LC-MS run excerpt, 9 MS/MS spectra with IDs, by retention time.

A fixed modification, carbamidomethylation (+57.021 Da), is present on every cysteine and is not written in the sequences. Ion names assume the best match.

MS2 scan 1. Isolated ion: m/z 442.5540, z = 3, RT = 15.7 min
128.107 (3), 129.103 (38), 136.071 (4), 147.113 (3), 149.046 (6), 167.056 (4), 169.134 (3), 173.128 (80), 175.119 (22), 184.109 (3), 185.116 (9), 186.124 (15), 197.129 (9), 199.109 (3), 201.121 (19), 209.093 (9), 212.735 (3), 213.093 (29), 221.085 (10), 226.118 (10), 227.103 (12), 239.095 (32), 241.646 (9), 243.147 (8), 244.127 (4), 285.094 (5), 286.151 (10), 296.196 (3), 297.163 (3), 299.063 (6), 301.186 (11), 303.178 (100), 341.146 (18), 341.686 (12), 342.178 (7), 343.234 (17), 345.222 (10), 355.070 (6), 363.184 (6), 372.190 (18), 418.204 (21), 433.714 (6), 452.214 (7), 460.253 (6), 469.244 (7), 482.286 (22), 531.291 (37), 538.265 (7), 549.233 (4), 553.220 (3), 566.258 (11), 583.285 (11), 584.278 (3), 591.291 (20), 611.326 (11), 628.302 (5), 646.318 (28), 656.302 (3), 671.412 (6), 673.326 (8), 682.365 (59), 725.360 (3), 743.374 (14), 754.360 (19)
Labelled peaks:
  175.12 y1
  303.18 y2
  418.20 y3
  531.29 y4
  646.32 y5
  743.37 y6
  372.19 y6^2
  243.15 b2
  469.24 b4
  583.29 b5
  286.15 y2-17
  628.30 y5-18
  725.36 y6-18
  363.18 y6-18^2
  226.12 b2-17
  452.21 b4-17
  566.26 b5-17
  341.15 internal-PEN
Potential peptides:
- NKPENPDLDQR [99%]
Precursor mass error: +2.3 ppm; Bonds covered: 8 of 10; Protein's organism: Brucella abortus
Probable co-eluting peptide: SIAEHGIR (2+, m/z 441.74): y4 482.29, b5 538.27, y5 611.33, y6 682.37

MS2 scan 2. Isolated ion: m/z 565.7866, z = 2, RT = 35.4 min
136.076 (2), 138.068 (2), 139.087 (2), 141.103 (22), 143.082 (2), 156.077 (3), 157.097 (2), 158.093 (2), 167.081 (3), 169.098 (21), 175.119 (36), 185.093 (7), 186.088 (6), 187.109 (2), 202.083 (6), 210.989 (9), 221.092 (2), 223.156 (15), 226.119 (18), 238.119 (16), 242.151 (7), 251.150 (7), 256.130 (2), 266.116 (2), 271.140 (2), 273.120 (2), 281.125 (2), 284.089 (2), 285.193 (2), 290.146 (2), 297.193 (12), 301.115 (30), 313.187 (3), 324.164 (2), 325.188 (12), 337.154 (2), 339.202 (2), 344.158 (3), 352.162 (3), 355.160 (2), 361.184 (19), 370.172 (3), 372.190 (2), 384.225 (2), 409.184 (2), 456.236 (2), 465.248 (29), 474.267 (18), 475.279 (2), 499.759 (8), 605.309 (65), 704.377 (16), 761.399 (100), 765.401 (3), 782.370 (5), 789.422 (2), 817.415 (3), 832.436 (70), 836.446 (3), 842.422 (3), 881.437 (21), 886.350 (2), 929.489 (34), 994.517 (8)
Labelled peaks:
  175.12 y1
  290.15 y2
  361.18 y3
  474.27 y4
  605.31 y5
  704.38 y6
  761.40 y7
  832.44 y8
  929.49 y9
  465.25 y9^2
  202.08 b3
  370.17 b5
  158.09 y1-17
  273.12 y2-17
  344.16 y3-17
  499.76 y10-18^2
  281.13 b4-18
  352.16 b5-18
  409.18 b6-18
  141.10 internal-PA-28
  157.10 internal-GV
  167.08 internal-SP-18
  169.10 internal-PA
  185.09 internal-SP
  226.12 internal-PAG
  238.12 internal-SPA-18
  256.13 internal-SPA
  325.19 internal-PAGV
Potential peptides:
- GGSPAGVMIADR [99%]
Precursor mass error: +3.2 ppm; Bonds covered: 9 of 11; Protein's organism: Brucella abortus

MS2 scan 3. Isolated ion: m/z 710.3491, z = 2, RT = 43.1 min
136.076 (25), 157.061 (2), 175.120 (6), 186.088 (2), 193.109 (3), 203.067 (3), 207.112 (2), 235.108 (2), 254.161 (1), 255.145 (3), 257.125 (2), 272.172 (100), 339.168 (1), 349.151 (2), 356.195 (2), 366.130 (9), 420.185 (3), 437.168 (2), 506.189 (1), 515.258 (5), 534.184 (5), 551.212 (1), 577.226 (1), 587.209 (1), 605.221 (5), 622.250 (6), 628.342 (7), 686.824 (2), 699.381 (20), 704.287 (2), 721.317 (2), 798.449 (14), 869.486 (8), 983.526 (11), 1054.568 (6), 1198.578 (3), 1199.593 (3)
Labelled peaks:
  175.12 y1
  272.17 y2
  515.26 y5
  628.34 y6
  699.38 y7
  798.45 y8
  869.49 y9
  983.53 y10
  1054.57 y11
  203.07 b2
  366.13 b3
  437.17 b4
  551.21 b5
  622.25 b6
  721.32 b7
  254.16 y2-18
  255.15 y2-17
  534.18 b5-17
  605.22 b6-17
  704.29 b7-17
  186.09 internal-AN
  207.11 internal-YA-28
  235.11 internal-YA
  257.13 internal-ANA
  349.15 internal-YAN
  356.20 internal-ANAV
  136.08 immonium Y
Potential peptides:
- SDYANAVALAGDPR [99%]
Precursor mass error: +3.3 ppm; Bonds covered: 10 of 13; Protein's organism: Brucella abortus

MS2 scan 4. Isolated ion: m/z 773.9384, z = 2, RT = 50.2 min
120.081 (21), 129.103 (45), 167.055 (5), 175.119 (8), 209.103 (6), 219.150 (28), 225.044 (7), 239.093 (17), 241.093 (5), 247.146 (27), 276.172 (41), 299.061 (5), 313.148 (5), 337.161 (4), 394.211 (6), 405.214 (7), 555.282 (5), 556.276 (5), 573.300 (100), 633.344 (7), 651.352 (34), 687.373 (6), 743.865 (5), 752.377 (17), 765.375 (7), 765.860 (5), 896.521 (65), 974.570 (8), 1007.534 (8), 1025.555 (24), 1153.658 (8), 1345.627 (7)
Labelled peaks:
  573.30 y6
  896.52 y9
  1025.56 y10
  1153.66 y11
  247.15 b2
  394.21 b3
  651.35 b5
  974.57 b8
  129.10 y1-18
  555.28 y6-18
  556.28 y6-17
  633.34 b5-18
  219.15 a2
  276.17 internal-FK
  313.15 internal-PSGA
  405.21 internal-FKE
  120.08 immonium F
Potential peptides:
- FVFKEPIIPSGANK [90%]
Precursor mass error: +4.3 ppm; Bonds covered: 5 of 13; Protein's organism: Brucella abortus

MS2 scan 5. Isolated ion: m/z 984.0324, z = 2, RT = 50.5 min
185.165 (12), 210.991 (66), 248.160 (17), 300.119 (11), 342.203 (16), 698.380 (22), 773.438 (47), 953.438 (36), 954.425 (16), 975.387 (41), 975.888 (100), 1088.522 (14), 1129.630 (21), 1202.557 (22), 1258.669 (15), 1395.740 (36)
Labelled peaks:
  248.16 y2
  773.44 y7
  1129.63 y10
  1258.67 y11
  1395.74 y12
  698.38 y12^2
  342.20 b3
  953.44 b8
  185.17 a2
  300.12 internal-PSD
Potential peptides:
- IVEMVHEDLKPSDILTK [90%]
Precursor mass error: +2.9 ppm; Bonds covered: 7 of 16; Protein's organism: Brucella abortus

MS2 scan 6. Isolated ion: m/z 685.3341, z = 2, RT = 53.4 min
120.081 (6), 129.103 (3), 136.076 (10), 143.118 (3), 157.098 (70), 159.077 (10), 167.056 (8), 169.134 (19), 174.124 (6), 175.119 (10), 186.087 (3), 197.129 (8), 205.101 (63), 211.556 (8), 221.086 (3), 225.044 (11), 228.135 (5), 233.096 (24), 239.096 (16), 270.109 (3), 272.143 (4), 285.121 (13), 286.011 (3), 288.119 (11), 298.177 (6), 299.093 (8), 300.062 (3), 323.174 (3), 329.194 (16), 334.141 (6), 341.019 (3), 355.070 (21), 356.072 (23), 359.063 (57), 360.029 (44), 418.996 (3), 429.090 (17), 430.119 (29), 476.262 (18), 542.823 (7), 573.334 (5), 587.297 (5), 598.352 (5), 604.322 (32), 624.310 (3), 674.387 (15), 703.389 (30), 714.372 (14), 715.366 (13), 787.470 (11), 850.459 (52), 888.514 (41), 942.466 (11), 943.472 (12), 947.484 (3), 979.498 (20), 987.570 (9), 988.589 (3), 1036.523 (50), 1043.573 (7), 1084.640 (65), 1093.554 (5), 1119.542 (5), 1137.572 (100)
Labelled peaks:
  175.12 y1
  329.19 y3
  476.26 y4
  604.32 y5
  703.39 y6
  850.46 y7
  979.50 y8
  1036.52 y9
  1137.57 y10
  233.10 b2
  334.14 b3
  587.30 y5-17
  205.10 a2
  270.11 internal-TGE-18
  288.12 internal-TGE
  120.08 immonium F
Potential peptides:
- TMTGEFVQFGPR [99%]
Precursor mass error: +2.9 ppm; Bonds covered: 9 of 11; Protein's organism: Brucella abortus
Probable co-eluting peptide: VGQPVTLTVDALR (2+, m/z 684.90): b2 157.10, y5 573.33, y6 674.39, y7 787.47, y8 888.51, y10 1084.64

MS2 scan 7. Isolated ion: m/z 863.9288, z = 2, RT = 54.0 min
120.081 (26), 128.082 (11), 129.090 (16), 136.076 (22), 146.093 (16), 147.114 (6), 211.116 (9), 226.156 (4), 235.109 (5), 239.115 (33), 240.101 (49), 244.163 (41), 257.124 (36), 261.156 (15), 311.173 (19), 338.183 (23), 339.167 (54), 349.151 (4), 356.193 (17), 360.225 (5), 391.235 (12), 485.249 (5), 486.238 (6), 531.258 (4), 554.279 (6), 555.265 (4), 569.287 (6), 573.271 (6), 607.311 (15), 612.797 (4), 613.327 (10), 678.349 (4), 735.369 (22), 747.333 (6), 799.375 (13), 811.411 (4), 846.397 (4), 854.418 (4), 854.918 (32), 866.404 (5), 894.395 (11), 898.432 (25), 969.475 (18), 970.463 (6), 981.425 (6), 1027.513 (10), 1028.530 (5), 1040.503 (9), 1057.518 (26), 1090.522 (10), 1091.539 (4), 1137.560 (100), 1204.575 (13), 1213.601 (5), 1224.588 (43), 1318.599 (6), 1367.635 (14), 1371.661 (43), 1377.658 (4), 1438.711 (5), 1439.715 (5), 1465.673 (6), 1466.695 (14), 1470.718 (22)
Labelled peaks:
  147.11 y1
  244.16 y2
  391.24 y3
  607.31 y5
  678.35 y6
  735.37 y7
  898.43 y8
  969.48 y9
  1040.50 y10
  1137.56 y11
  569.29 y11^2
  1224.59 y12
  612.80 y12^2
  1371.66 y13
  1470.72 y14
  257.12 b2
  356.19 b3
  226.16 y2-18
  239.12 b2-18
  240.10 b2-17
  338.18 b3-18
  339.17 b3-17
  485.25 b4-18
  486.24 b4-17
  573.27 b5-17
  811.41 b8-18
  1318.60 b13-18
  1465.67 b14-18
  854.92 precursor-18^2
  235.11 internal-FS
  531.26 internal-PAAYGA
  120.08 immonium F
  136.08 immonium Y
Potential peptides:
- QQVFSPAAYGASEFPK [99%]
Precursor mass error: +3.9 ppm; Bonds covered: 13 of 15; Protein's organism: Brucella abortus

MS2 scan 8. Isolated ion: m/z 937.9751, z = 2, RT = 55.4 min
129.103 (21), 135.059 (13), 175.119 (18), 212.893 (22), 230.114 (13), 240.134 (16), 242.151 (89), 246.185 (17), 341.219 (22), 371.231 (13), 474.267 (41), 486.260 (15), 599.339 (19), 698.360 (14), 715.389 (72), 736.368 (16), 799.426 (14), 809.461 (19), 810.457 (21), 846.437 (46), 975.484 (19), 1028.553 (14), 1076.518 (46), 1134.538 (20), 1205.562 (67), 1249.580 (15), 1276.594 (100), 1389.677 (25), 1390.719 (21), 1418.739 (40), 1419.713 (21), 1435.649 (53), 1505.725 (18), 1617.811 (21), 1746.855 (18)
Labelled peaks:
  175.12 y1
  715.39 y7
  846.44 y8
  975.48 y9
  1076.52 y10
  1205.56 y11
  1276.59 y12
  1389.68 y13
  1617.81 y15
  1746.86 y16
  371.23 b3
  486.26 b4
  599.34 b5
  799.43 b7
  698.36 y7-17
  240.13 b2-18
Potential peptides:
- KELDIAETEMPGLMAAR [99%]
Precursor mass error: +4.2 ppm; Bonds covered: 11 of 16; Protein's organism: Brucella abortus

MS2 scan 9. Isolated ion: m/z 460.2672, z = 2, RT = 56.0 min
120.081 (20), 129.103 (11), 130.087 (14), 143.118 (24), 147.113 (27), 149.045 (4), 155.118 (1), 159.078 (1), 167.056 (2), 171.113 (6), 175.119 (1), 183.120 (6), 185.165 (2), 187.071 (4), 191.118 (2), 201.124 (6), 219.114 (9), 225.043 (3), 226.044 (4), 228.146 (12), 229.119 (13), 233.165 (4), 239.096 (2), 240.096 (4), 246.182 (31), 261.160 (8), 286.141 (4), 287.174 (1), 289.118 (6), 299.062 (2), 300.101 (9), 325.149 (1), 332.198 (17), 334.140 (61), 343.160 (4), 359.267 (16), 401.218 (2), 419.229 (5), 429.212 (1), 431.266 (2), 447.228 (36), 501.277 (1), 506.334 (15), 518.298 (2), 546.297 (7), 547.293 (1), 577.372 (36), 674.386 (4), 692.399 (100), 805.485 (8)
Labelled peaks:
  147.11 y1
  246.18 y2
  359.27 y3
  506.33 y4
  577.37 y5
  692.40 y6
  805.49 y7
  343.16 b4
  129.10 y1-18
  130.09 y1-17
  674.39 y6-18
  325.15 b4-18
  143.12 internal-GL-28
  159.08 internal-DA-28
  171.11 internal-GL
  187.07 internal-DA
  191.12 internal-AF-28
  201.12 internal-LD-28
  219.11 internal-AF
  229.12 internal-LD
  233.17 internal-FL-28
  261.16 internal-FL
  286.14 internal-GLD
  332.20 internal-AFL
  334.14 internal-DAF
  431.27 internal-AFLV
  447.23 internal-LDAF
  120.08 immonium F
Potential peptides:
- GGLDAFLVK [99%]
Precursor mass error: +2.6 ppm; Bonds covered: 7 of 8; Protein's organism: Brucella abortus

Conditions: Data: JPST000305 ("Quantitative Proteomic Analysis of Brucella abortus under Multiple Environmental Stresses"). The sample was sourced from Brucella abortus. Brucella abortus was exposed for 3 h to seven single stresses (serum, nutrient starvation, acid/heat/salt/osmotic, peroxide/nitric oxide, oxygen deficiency, iron limitation, polymyxin B) and a combined multi-stress, then compared with a control grown in tryptic soy broth. Label-free proteomics quantified the proteome changes, with two biological and two technical replicates per condition. Sample details: strain: 104-M; material: cells. Enzymatic digestion was performed using trypsin. Spectrometer: Q Exactive.